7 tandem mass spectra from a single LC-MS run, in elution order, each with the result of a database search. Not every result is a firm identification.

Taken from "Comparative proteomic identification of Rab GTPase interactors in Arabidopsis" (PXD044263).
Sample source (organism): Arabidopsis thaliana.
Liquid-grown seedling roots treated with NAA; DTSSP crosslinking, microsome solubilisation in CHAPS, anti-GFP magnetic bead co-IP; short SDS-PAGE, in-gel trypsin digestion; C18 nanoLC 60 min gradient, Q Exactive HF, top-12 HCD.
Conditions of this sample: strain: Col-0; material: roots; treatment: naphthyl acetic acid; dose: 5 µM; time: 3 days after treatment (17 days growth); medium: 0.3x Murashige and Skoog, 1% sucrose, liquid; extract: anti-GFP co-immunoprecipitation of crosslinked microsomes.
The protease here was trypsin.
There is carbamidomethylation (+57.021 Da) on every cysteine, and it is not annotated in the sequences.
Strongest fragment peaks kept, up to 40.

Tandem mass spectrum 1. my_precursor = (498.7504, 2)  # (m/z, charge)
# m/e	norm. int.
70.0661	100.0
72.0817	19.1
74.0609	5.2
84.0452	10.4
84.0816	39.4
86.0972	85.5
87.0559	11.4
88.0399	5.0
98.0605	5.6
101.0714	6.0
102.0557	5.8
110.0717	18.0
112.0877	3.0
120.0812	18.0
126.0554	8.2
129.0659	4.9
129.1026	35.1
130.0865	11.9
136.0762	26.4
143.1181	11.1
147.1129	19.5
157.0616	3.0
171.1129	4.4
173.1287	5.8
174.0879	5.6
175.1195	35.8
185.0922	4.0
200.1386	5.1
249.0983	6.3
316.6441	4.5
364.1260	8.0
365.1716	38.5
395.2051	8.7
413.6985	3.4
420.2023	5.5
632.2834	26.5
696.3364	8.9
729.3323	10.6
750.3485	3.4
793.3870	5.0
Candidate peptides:
* AVPPPDMNR (0.70)
* other (0.30)
Neutral mass: 995.486 Da
Marked peaks:
70.0661 Imm-P
72.0817 Imm-V
87.0559 Imm-N
88.0399 Imm-D
112.0877 Imm-R-NH3
143.1181 a2
171.1129 b2
175.1195 y1
316.6441 y5++
365.1716 y6++
413.6985 y7++
420.2023 y3
632.2834 y5
729.3323 y6

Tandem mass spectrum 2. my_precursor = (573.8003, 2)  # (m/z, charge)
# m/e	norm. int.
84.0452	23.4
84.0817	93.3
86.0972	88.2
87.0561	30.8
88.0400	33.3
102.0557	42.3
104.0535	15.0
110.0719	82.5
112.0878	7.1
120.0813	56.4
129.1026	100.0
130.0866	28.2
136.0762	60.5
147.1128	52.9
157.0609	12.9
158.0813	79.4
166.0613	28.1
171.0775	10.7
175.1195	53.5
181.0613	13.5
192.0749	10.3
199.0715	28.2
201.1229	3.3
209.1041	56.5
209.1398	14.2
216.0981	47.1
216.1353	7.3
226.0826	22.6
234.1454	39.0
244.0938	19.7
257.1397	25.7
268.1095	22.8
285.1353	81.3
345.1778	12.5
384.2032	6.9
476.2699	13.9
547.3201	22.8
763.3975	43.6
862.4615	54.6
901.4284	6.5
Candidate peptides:
* FHVTDASLTR (0.75)
* other (0.25)
Neutral mass: 1145.586 Da
Marked peaks:
86.0972 Imm-L/I
88.0400 Imm-D
110.0719 Imm-H
112.0878 Imm-R-NH3
120.0813 Imm-F
175.1195 y1
257.1397 a2
285.1353 b2
384.2032 b3
547.3201 y5
763.3975 y7
862.4615 y8

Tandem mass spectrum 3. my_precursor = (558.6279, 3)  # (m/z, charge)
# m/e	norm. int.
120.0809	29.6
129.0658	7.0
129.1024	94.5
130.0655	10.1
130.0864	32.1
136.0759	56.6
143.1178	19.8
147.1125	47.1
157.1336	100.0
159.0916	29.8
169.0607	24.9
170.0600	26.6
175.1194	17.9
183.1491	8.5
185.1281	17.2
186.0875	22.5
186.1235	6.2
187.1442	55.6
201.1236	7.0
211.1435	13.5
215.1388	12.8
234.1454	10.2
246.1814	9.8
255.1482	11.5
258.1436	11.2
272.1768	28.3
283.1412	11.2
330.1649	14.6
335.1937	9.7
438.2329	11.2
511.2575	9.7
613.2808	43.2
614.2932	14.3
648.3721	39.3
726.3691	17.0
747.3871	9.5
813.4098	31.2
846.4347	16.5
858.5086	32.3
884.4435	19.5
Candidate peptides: not identified
Neutral mass: 1672.862 Da

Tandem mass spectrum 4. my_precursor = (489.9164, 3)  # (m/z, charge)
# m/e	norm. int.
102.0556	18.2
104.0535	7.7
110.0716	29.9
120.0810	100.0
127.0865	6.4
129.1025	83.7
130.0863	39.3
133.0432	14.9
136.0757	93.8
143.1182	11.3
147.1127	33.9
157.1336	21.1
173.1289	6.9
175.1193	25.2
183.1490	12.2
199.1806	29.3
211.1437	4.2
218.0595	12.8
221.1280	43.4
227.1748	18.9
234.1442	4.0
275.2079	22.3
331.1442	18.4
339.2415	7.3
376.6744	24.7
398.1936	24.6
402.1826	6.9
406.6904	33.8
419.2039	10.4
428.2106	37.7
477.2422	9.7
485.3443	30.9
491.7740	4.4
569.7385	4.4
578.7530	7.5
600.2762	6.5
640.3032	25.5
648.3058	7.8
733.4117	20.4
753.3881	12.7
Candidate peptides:
* CGIAMEASYPIKK (0.90)
Theoretical neutral mass: 1466.7262 Da | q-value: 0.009 | Neutral mass: 1466.727 Da
Marked peaks:
102.0556 Imm-E
104.0535 Imm-M
129.1025 y1-H2O
130.0863 y1-NH3
133.0432 a1
136.0757 Imm-Y
147.1127 y1
218.0595 b2
275.2079 y2
331.1442 b3
339.2415 int PIK
402.1826 b4
485.3443 y4

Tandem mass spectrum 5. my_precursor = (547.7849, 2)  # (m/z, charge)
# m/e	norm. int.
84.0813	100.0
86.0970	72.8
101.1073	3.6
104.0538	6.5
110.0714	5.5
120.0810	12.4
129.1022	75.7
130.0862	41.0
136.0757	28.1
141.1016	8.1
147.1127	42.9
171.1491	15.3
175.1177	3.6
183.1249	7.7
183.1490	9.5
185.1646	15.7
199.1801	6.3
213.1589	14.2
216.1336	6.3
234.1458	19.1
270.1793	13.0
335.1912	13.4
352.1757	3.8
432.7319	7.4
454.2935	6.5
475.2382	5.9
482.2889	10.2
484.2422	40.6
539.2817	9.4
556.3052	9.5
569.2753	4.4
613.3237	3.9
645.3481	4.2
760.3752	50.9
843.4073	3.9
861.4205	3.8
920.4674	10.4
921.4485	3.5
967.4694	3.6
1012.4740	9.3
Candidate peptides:
* GPFMQKATSK (0.25)
* other (0.75)
Neutral mass: 1093.555 Da
Marked peaks:
84.0813 Imm-K-NH3
101.1073 Imm-K
104.0538 Imm-M
120.0810 Imm-F
129.1022 y1-H2O
130.0862 y1-NH3
147.1127 y1
216.1336 y2-H2O
234.1458 y2
335.1912 y3
539.2817 parent-NH3++
645.3481 y6-NH3
760.3752 b7
843.4073 b8-H2O
861.4205 b8

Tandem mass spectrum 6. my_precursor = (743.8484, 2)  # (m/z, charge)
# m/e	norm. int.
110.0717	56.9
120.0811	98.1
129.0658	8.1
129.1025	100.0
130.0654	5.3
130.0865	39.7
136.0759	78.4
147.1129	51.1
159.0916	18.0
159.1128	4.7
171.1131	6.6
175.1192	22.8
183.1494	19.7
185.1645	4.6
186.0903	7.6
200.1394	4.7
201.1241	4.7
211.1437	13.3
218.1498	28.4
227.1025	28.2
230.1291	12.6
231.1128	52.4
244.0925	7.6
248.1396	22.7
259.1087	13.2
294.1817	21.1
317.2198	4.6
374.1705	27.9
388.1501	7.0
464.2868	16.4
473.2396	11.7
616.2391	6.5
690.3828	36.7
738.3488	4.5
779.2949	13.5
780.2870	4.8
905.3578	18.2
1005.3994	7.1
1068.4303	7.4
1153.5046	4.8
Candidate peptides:
* QFEDNYPEFVAK (0.90)
Theoretical neutral mass: 1485.6776 Da | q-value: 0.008 | Neutral mass: 1485.682 Da
Marked peaks:
120.0811 Imm-F
129.1025 y1-H2O
130.0865 y1-NH3
136.0759 Imm-Y
147.1129 y1
171.1131 int VA
200.1394 y2-H2O
201.1241 y2-NH3
218.1498 y2
227.1025 int PE
248.1396 a2
259.1087 b2-NH3
317.2198 y3
374.1705 int PEF
388.1501 b3-NH3
464.2868 y4
473.2396 int PEFV
616.2391 b5-H2O
690.3828 y6
779.2949 b6-H2O
780.2870 b6-NH3
1005.3994 b8-H2O

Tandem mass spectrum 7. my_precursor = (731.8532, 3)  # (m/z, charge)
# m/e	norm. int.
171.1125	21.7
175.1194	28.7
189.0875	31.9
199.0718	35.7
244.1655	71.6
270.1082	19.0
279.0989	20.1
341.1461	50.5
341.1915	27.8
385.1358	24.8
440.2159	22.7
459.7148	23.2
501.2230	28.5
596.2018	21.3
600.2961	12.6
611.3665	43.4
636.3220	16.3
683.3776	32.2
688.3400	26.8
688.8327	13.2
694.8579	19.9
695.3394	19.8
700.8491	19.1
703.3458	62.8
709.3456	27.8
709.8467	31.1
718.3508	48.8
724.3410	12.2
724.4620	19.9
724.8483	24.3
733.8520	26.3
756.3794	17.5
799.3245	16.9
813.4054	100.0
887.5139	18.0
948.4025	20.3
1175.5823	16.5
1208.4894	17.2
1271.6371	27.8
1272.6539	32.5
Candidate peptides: none found
Neutral mass: 2192.538 Da